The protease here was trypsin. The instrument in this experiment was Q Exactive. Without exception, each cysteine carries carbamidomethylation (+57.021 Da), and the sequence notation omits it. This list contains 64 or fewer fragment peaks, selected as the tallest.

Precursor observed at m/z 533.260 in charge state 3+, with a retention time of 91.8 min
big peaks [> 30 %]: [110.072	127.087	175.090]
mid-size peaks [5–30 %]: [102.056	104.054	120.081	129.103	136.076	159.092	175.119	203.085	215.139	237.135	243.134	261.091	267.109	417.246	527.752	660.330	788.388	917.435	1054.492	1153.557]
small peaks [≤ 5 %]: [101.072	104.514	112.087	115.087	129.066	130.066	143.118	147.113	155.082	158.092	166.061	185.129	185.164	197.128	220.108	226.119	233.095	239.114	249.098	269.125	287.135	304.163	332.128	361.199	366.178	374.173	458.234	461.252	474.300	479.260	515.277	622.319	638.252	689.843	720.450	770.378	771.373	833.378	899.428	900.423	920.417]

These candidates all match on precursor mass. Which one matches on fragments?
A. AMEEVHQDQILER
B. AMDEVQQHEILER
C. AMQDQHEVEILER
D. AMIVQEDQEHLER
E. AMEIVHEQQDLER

The answer is E, AMEIVHEQQDLER. Matched b and y ions per candidate: 5 for A, 4 for B, 4 for C, 4 for D and 11 for E.

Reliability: high
Labelled peaks:
| m/z | ion |
|---|---|
| 110.072 | imm(H) |
| 175.090 | a2 |
| 175.119 | y1 |
| 917.435 | y7 |
| 215.139 | int. EI-CO |
| 417.246 | y3 |
| 788.388 | y6 |
| 1054.492 | y8 |
| 104.054 | imm(M) |
| 203.085 | b2 |
| 243.134 | int. EI |
| 237.135 | int. VH |
| 267.109 | int. HE |
| 527.752 | y8^2 |
| 261.091 | int. ME |
| 102.056 | imm(E) |
| 1153.557 | y9 |
| 660.330 | y5 |
| 239.114 | int. HE-CO |
| 101.072 | imm(Q) |
| 366.178 | int. VHE |
| 158.092 | y1-NH3 |
| 304.163 | y2 |
| 771.373 | y6-NH3 |
| 233.095 | int. ME-CO |
| 479.260 | int. EIVH |
| 332.128 | b3 |
| 112.087 | imm(R-NH3) |
| 770.378 | y6-H2O |
| 689.843 | y11-NH3^2 |
| 899.428 | y7-H2O |
| 374.173 | int. MEI |
| 249.098 | int. HE-H2O |
| 287.135 | y2-NH3 |